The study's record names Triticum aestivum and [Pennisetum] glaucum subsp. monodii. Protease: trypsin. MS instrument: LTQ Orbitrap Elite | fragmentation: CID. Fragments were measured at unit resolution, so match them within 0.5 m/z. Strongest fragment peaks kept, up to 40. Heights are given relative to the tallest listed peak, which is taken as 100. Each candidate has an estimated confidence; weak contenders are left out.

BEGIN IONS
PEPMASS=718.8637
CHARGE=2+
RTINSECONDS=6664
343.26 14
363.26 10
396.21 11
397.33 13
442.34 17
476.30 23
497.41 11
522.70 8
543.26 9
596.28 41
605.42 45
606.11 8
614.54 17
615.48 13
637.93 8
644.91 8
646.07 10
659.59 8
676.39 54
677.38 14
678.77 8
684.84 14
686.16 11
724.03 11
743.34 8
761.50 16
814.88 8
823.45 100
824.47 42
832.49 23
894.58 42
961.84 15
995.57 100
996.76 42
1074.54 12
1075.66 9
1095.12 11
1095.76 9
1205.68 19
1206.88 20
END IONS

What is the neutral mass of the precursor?
1435.713 Da, which is the difference m/z − 1.00728 multiplied by 2.

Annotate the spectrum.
[(343.26, "b4"), (363.26, "y3"), (442.34, "b5"), (476.30, "y4"), (543.26, "b6"), (605.42, "y5"), (614.54, "b7"), (676.39, "y6"), (677.38, "y6 M+1"), (761.50, "b8"), (823.45, "y7"), (824.47, "y7 M+1"), (832.49, "b9"), (894.58, "y8"), (995.57, "y9"), (996.76, "y9 M+1"), (1074.54, "b11"), (1075.66, "b11 M+1"), (1205.68, "b12")]

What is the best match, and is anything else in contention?
GGDLVTAFAELMGR
P(correct): 0.99

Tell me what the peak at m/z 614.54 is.
The peak at m/z 614.54 is the ion b7, which here means the first 7 residues (GGDLVTA), charge 1+.

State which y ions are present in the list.
y3, y4, y5, y6, y7, y8 and y9.

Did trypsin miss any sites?
Zero missed sites.

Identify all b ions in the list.
b4, b5, b6, b7, b8, b9, b11 and b12.